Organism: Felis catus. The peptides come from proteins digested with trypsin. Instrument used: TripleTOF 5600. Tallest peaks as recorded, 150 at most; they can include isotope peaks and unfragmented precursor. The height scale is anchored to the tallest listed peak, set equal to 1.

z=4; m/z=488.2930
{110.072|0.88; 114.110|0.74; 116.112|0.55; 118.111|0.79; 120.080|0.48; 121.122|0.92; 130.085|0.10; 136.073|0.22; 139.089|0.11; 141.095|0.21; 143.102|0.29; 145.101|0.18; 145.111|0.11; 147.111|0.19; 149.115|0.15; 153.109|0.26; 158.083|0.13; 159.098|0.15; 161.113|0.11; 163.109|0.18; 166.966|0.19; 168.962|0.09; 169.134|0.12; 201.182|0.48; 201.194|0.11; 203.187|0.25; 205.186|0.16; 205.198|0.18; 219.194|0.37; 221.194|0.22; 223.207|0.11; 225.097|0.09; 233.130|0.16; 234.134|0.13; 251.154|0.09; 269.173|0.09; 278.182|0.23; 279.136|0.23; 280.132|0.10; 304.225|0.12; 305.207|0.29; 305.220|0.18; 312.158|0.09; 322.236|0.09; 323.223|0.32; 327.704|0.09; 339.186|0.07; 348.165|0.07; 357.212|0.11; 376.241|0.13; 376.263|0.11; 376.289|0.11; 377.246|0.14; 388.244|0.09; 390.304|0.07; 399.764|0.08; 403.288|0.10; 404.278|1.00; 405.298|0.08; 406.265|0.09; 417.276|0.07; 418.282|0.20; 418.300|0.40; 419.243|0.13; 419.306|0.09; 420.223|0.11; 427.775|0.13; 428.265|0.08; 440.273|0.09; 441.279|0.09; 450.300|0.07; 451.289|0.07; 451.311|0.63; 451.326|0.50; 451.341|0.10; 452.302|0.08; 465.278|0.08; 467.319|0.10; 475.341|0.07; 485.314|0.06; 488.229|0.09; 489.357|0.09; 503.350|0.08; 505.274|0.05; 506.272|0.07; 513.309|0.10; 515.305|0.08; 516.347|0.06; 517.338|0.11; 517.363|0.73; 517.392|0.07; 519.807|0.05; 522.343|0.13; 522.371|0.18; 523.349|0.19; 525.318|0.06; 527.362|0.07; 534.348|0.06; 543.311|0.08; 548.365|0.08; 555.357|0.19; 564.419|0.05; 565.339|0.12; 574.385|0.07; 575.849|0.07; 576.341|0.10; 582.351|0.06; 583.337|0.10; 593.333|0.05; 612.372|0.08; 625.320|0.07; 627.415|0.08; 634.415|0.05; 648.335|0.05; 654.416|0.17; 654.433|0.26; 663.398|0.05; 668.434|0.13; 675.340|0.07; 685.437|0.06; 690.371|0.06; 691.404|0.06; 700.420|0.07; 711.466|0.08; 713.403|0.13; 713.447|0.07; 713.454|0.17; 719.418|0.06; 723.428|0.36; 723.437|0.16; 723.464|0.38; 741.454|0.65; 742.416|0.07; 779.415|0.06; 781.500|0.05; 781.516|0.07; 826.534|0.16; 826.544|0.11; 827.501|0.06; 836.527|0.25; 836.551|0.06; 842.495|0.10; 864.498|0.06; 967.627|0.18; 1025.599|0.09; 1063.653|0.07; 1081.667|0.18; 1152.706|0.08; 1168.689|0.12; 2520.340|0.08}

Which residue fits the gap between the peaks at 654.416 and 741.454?
The spacing of 87.038 matches serine (S), whose residue mass is 87.032.

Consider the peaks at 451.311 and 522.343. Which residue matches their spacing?
Gap: 71.032 | Match: alanine (A) | Residue mass: 71.037

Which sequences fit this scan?
[+304.2054]-VIHSILNSPYAK[+304.2054] (confidence 0.99)

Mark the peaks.
110.072 immonium H | 114.110 tag reporter | 116.112 tag reporter | 118.111 tag reporter | 121.122 tag reporter | 136.073 immonium Y | 376.289 a1 | 404.278 b1 | 427.775 b5^2 | 451.311 y1 | 517.363 b2 | 522.343 y2 | 575.849 b8-18^2 | 576.341 b8-17^2 | 654.416 b3 | 713.454 a4 | 723.437 b4-18 | 741.454 b4 | 836.527 b5-18 | 967.627 b6 | 1063.653 b7-18 | 1081.667 b7 | 1168.689 b8

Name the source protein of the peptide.
Tubulin gamma chain (LOC101099090, M3WFJ4), residues 73 to 84.